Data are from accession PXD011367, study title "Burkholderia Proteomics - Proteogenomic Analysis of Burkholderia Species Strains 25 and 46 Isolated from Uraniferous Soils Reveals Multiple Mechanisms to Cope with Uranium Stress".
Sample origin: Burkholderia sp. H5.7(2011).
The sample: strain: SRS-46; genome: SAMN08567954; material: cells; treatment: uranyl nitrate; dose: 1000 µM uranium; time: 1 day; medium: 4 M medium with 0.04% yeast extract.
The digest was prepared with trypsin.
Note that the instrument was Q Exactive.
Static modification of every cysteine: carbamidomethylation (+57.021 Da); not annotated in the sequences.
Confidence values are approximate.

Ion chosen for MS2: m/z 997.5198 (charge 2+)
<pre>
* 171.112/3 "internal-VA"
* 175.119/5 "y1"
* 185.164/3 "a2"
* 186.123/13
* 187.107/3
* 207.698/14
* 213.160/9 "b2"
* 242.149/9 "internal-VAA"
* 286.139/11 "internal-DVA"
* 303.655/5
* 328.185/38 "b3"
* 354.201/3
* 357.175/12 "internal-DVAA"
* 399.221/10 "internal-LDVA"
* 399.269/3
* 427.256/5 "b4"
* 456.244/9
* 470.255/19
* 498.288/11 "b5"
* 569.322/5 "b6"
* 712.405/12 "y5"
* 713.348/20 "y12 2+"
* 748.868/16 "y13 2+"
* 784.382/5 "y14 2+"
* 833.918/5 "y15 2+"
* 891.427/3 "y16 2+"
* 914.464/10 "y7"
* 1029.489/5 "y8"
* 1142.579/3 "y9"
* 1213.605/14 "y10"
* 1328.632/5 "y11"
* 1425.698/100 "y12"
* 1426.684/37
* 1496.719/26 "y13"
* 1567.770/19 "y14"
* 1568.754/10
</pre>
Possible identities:
1) VLDVAAPDALDSDKFVYR, 99%
Mods: none
Formula: C90H140N22O29
Mass error: +4.7 ppm
Intensity explained: 75%
Bonds covered: 12 of 17
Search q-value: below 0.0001
Neutral mass: 1993.025 Da
Order not shown by the fragments: V1-L2, S12-D13, K14-Y17